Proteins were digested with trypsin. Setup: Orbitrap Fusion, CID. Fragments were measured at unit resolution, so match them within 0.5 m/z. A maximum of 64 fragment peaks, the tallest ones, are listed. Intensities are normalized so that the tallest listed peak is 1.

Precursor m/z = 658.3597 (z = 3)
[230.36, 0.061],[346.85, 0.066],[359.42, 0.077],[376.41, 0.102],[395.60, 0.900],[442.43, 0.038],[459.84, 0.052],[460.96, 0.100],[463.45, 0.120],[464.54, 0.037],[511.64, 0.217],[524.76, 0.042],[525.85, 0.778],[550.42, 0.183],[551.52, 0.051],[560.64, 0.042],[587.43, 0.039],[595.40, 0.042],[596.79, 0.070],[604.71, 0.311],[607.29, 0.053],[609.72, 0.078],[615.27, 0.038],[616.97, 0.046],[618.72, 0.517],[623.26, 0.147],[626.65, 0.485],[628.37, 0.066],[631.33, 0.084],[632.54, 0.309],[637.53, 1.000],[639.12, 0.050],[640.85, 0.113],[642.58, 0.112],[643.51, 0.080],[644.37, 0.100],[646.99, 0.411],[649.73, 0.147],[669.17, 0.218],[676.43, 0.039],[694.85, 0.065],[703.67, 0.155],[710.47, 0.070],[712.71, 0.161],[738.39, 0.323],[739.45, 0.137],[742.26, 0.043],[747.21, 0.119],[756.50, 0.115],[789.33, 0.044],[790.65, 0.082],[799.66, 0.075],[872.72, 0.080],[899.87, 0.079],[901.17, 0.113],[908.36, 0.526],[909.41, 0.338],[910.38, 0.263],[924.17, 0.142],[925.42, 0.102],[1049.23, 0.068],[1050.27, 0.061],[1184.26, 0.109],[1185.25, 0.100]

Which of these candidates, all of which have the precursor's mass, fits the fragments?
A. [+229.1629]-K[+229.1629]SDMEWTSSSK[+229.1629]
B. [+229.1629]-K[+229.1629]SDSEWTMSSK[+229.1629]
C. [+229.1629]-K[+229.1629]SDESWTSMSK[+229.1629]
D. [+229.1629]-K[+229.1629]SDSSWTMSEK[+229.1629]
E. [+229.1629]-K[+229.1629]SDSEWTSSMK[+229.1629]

[+229.1629]-K[+229.1629]SDMEWTSSSK[+229.1629] (A). Per candidate, the matched b and y ions number 16 for A, 11 for B, 10 for C, 6 for D and 8 for E.

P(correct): 0.99
Fragment annotation: {"y1-17": 359.42, "y1": 376.41, "b3^2": 395.60, "b4^2": 460.96, "y2": 463.45, "y2 isotope": 464.54, "y3": 550.42, "y3 isotope": 551.52, "b1": 587.43, "b6^2": 618.72, "y4": 637.53, "b7^2": 669.17, "b8-18^2": 703.67, "b8^2": 712.71, "y5": 738.39, "y5 isotope": 739.45, "b9-18^2": 747.21, "b10-18^2": 790.65, "b10^2": 799.66}